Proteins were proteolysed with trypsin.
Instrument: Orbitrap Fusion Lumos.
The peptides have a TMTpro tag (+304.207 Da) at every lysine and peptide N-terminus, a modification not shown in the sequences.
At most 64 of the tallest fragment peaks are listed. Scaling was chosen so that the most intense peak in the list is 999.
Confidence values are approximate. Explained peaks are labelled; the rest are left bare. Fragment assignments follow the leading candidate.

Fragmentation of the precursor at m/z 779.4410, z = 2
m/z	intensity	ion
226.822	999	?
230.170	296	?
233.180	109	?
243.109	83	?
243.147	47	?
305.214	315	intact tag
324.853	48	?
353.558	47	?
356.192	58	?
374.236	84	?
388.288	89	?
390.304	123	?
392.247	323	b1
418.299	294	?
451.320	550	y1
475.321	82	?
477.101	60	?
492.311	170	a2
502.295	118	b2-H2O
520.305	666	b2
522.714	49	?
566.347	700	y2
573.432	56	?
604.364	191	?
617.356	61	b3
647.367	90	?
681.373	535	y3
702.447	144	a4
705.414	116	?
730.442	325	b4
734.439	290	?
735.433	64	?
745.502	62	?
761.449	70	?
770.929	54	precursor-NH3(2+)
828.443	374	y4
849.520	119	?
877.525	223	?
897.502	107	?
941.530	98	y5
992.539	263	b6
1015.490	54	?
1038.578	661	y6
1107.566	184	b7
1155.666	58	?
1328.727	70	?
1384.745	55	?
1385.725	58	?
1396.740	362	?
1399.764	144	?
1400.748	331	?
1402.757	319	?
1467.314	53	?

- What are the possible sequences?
  * SQPIFN[Deamidated]DK | secure, 99%